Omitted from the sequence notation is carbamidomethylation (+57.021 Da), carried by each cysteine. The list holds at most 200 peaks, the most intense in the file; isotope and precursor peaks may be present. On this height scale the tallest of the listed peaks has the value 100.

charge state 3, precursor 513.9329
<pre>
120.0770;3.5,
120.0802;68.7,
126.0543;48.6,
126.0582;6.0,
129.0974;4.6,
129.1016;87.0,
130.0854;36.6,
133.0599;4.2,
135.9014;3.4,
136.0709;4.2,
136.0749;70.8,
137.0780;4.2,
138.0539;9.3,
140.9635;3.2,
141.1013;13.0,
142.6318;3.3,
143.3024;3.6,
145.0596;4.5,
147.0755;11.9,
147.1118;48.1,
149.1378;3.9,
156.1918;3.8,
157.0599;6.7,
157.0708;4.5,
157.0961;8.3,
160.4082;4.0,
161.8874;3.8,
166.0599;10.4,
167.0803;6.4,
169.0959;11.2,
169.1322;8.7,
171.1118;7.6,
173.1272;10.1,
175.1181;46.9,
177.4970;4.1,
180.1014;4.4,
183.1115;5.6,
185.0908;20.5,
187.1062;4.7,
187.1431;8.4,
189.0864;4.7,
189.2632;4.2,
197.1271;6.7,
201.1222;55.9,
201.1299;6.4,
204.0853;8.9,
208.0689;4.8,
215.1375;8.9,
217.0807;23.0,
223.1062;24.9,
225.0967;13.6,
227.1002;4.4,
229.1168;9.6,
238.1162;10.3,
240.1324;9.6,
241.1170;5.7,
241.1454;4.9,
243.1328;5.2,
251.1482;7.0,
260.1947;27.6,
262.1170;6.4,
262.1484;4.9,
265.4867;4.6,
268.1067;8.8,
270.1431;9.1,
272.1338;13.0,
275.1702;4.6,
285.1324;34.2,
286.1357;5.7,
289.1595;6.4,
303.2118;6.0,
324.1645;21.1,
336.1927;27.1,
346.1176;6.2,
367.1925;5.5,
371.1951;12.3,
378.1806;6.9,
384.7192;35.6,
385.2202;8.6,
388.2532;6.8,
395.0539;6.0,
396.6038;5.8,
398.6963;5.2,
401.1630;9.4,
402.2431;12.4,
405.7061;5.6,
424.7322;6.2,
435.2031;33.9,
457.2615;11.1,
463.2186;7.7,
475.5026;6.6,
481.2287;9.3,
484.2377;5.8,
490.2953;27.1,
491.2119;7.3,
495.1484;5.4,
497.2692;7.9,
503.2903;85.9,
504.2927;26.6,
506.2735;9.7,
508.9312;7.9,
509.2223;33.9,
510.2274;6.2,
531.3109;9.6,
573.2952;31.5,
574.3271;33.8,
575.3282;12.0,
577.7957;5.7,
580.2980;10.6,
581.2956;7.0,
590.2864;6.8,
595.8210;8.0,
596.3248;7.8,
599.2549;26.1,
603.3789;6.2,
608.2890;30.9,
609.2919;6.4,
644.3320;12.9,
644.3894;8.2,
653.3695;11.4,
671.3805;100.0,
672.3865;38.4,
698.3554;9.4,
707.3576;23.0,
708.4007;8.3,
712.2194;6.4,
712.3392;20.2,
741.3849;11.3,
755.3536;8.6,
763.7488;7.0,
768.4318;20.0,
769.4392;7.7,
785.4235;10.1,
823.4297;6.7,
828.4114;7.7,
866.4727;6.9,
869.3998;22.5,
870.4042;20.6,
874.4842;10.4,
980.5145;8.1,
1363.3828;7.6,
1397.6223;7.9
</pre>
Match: FHSHVFNPATINR
Estimated probability: 0.99
Chemical formula: C70H102N22O18 | Monoisotopic mass: 1538.7742 Da | Share of listed intensity explained: 37% | From protein: Low-affinity phosphate transporter PHO91 (PHO91, P27514) | Location: 260-272 | Species: Saccharomyces cerevisiae | Neutral mass: 1538.777 Da
Annotation:
- 175.12: y1
- 289.16: y2
- 402.24: y3
- 503.29: y4
- 574.33: y5
- 671.38: y6
- 336.19: y6 2+
- 785.42: y7
- 285.13: b2
- 509.22: b4
- 608.29: b5
- 755.35: b6
- 378.18: b6 2+
- 869.40: b7
- 435.20: b7 2+
- 272.13: y2-NH3
- 653.37: y6-H2O
- 491.21: b4-H2O
- 481.23: a4
- 580.30: a5
- 270.14: internal PAT
- 324.16: internal SHV
- 497.27: internal PATIN
- 120.08: imm. F
- 286.14: b2 isotope
- 504.29: y4 isotope
- 510.23: b4 isotope
- 575.33: y5 isotope
- 609.29: b5 isotope
- 672.39: y6 isotope
- 870.40: b7 isotope

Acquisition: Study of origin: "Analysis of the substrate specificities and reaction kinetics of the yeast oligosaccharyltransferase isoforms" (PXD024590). Taxon: Saccharomyces cerevisiae. Sample conditions: strain: BY4742 derivative; material: purified oligosaccharyltransferase complex; genotype: OST3 complex only (ost6 deletion, OST3 overexpression, OST4-1D4 tag); extract: tryptic peptides, EndoH deglycosylated. Proteolysis: trypsin. Acquired on Q Exactive with HCD.